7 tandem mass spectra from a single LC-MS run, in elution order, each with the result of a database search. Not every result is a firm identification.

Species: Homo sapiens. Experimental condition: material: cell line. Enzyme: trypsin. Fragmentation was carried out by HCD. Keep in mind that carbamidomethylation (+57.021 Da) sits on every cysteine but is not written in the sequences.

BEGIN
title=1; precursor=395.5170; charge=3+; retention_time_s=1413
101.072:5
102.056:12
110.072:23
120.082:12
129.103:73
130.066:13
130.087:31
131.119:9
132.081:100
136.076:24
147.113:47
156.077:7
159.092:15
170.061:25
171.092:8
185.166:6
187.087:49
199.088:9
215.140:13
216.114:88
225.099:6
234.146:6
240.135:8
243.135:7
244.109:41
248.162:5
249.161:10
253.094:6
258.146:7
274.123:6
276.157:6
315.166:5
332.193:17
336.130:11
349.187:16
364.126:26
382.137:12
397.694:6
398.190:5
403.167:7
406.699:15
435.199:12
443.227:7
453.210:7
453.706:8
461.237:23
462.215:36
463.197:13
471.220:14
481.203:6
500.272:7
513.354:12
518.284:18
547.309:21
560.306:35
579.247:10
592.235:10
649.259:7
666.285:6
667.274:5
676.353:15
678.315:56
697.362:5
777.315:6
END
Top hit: GWEN[Deamidated]HVEGQK 99%
Formula: C51H73N15O18
Intensity explained: 50%
Organism: Homo sapiens
Matched peaks:
147.113 y1 +K
332.193 y3 +GQ
461.237 y4 +E
560.306 y5 +V
697.362 y6 +H
349.187 y6^2
406.699 y7^2 +N[Deamidated]
471.220 y8^2 +E
244.109 b2 +GW
129.103 y1-H2O
130.087 y1-NH3
258.146 y2-NH3
315.166 y3-NH3
443.227 y4-H2O
397.694 y7-H2O^2
398.190 y7-NH3^2
462.215 y8-H2O^2
216.114 a2
364.126 int. EN[Deamidated]H-H2O
382.137 int. EN[Deamidated]H
481.203 int. EN[Deamidated]HV
101.072 Imm-Q
102.056 Imm-E
110.072 Imm-H
159.092 Imm-W

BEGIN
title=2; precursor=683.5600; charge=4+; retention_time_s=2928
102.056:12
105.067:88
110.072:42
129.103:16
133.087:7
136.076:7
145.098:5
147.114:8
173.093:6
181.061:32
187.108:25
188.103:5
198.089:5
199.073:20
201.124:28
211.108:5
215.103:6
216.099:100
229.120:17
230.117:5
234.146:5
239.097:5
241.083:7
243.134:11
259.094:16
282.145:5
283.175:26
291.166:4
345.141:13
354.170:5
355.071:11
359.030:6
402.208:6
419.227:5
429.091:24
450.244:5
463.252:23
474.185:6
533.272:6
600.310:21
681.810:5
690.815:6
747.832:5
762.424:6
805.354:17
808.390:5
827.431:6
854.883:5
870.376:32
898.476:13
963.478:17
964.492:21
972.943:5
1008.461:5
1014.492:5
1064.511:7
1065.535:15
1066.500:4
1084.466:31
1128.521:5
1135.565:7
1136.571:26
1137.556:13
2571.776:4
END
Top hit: SQEELEAHVVNDHDN[Deamidated]DANIHTQSK 75%; else SQEELEAHVVN[Deamidated]DHDNDANIHTQSK 20%
These differ only in where the modification sits.
Organism: Homo sapiens
Matched peaks, taking the likeliest candidate:
147.114 y1 +K
234.146 y2 +S
463.252 y4 +TQ
600.310 y5 +H
827.431 y7 +NI
898.476 y8 +A
1128.521 y10 +N[Deamidated]D
690.815 y12^2 +HD
805.354 y14^2 +ND
854.883 y15^2 +V
972.943 y17^2 +HV
1008.461 y18^2 +A
216.099 b2 +SQ
345.141 b3 +E
474.185 b4 +E
129.103 y1-H2O
173.093 y3-NH3^2
681.810 y12-H2O^2
198.089 b2-H2O
199.073 b2-NH3
188.103 a2
450.244 int. HVVN
102.056 Imm-E
110.072 Imm-H

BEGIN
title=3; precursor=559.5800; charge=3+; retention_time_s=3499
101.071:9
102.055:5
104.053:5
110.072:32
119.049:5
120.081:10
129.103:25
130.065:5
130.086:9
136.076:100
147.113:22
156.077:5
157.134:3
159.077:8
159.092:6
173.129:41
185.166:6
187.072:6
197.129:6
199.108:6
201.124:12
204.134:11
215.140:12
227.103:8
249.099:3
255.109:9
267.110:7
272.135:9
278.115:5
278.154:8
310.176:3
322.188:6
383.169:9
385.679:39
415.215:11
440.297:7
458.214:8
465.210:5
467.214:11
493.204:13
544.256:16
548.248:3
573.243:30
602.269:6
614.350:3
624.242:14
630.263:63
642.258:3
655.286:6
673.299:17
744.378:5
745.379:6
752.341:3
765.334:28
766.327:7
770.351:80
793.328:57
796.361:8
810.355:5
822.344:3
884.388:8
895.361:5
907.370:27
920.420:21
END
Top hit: DRWN[Deamidated]GYNPEEHMK 90%
Formula: C72H101N21O24S
Intensity explained: 73%
Organism: Homo sapiens
Matched peaks:
147.113 y1 +K
278.154 y2 +M
415.215 y3 +H
544.256 y4 +E
673.299 y5 +E
770.351 y6 +P
385.679 y6^2
884.388 y7 +N
272.135 b2 +DR
458.214 b3 +W
573.243 b4 +N[Deamidated]
630.263 b5 +G
793.328 b6 +Y
907.370 b7 +N
129.103 y1-H2O
130.086 y1-NH3
655.286 y5-H2O
752.341 y6-H2O
255.109 b2-NH3
602.269 a5
765.334 a6
199.108 int. PE-CO
227.103 int. PE
249.099 int. EH-H2O
267.110 int. EH
278.115 int. YN
493.204 int. PEEH
624.242 int. PEEHM
102.055 Imm-E
104.053 Imm-M
110.072 Imm-H
136.076 Imm-Y
159.092 Imm-W

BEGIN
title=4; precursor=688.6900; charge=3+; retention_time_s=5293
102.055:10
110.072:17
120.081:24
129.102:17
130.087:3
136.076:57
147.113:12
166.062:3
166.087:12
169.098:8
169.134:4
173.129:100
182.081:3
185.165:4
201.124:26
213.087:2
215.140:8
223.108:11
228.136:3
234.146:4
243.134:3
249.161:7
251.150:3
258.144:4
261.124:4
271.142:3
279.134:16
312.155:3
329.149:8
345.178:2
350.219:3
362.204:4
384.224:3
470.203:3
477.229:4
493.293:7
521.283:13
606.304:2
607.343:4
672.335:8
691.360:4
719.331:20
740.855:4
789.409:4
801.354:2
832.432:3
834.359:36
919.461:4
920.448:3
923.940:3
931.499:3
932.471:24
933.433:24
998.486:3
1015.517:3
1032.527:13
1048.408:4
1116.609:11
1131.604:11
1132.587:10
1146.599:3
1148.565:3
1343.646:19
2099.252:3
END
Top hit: SLGNVIHPDVVVN[Deamidated]GGQDQSK 90%
Formula: C87H142N26O32
Intensity explained: 58%
Organism: Homo sapiens
Matched peaks:
147.113 y1 +K
234.146 y2 +S
362.204 y3 +Q
477.229 y4 +D
719.331 y7 +GGQ
834.359 y8 +N[Deamidated]
933.433 y9 +V
1343.646 y13
672.335 y13^2
740.855 y14^2 +H
932.471 y18^2
201.124 b2 +SL
258.144 b3 +G
1131.604 b11
129.102 y1-H2O
130.087 y1-NH3
345.178 y3-NH3
923.940 y18-NH3^2
1015.517 b10-NH3
607.343 b12-NH3^2
173.129 a2
1032.527 prec^2
213.087 int. PD
251.150 int. IH
271.142 int. GNV
312.155 int. PDV
350.219 int. VIH
384.224 int. LGNV
110.072 Imm-H

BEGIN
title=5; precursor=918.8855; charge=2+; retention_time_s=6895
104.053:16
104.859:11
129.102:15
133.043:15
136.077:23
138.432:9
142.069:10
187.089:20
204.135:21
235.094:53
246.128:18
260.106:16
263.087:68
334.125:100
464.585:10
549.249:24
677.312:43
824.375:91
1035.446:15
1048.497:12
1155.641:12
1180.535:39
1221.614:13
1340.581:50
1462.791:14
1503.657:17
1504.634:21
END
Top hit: MMAYCDQIFQDETGK 99%
Formula: C77H117N19O27S3
Intensity explained: 78%
Organism: Homo sapiens
Matched peaks:
204.135 y2 +GK
549.249 y5 +DET
677.312 y6 +Q
824.375 y7 +F
1180.535 y10 +DQI
1340.581 y11 +C
1503.657 y12 +Y
263.087 b2 +MM
334.125 b3 +A
129.102 y1-H2O
1048.497 y9-NH3
235.094 a2
104.053 Imm-M
133.043 Imm-C(cam)
136.077 Imm-Y

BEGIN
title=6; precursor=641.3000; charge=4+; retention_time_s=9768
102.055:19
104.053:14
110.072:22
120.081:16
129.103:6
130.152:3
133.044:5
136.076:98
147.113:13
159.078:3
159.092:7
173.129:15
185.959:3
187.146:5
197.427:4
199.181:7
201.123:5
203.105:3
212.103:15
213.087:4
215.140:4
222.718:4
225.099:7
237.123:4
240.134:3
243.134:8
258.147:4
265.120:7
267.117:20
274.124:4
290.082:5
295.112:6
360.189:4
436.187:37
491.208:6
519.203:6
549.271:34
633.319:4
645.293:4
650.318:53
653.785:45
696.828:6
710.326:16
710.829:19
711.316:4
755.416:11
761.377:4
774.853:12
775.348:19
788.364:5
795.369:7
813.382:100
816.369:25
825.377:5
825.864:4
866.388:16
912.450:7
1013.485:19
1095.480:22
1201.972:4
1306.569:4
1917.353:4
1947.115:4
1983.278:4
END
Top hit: MYSHPLHNDPNLETVYTLCEK selected as M+1 90%
Formula: C112H169N29O36S2
Intensity explained: 87%
Organism: Homo sapiens
Matched peaks:
147.113 y1 +K
436.187 y3 +CE
549.271 y4 +L
650.318 y5 +T
813.382 y6 +Y
912.450 y7 +V
1013.485 y8 +T
295.112 b2 +MY
519.203 b4 +SH
866.388 b7 +PLH
1095.480 b9 +ND
1306.569 b11 +PN
653.785 b11^2
710.326 b12^2 +L
774.853 b13^2 +E
825.377 b14^2 +T
129.103 y1-H2O
258.147 y2-H2O
795.369 y6-H2O
816.369 b14-H2O^2
267.117 a2
491.208 a4
173.129 int. TV-CO
187.146 int. TL-CO
201.123 int. TV
212.103 int. PN
213.087 int. DP
215.140 int. TL
225.099 int. SH
237.123 int. YT-CO
243.134 int. LE
265.120 int. YT
274.124 int. LC
290.082 int. CE
102.055 Imm-E
104.053 Imm-M
110.072 Imm-H
133.044 Imm-C(cam)
136.076 Imm-Y
710.829 b12^2 isotope
775.348 b13^2 isotope

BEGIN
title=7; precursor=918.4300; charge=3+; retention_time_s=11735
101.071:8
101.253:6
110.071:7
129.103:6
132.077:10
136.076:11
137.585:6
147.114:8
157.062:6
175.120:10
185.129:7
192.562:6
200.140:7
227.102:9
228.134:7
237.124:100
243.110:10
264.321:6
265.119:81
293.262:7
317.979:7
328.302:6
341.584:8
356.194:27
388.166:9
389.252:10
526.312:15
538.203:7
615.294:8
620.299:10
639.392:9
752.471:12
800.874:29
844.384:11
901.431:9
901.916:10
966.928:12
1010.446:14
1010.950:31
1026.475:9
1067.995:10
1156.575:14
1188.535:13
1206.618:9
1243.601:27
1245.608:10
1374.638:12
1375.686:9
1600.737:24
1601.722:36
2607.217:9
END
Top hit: TYINQLSMNSPEMSECDILHTLR selected as M+1 50%; else TYIN[Deamidated]QLSMNSPEMSECDILHTLR 20%; else TYINQLSMN[Deamidated]SPEMSECDILHTLR 10%; else TYINQ[Deamidated]LSMNSPEMSECDILHTLR 5%
Organism: Homo sapiens
Matched peaks, taking the likeliest candidate:
175.120 y1 +R
389.252 y3 +TL
526.312 y4 +H
639.392 y5 +L
752.471 y6 +I
1156.575 y9 +ECD
1243.601 y10 +S
1374.638 y11 +M
1600.737 y13 +PE
800.874 y13^2
844.384 y14^2 +S
901.431 y15^2 +N
966.928 y16^2 +M
1010.446 y17^2 +S
265.119 b2 +TY
620.299 b5 +INQ
237.124 a2
200.140 int. IN-CO
227.102 int. PE
228.134 int. IN
356.194 int. INQ
101.071 Imm-Q
110.071 Imm-H
136.076 Imm-Y
1010.950 y17^2 isotope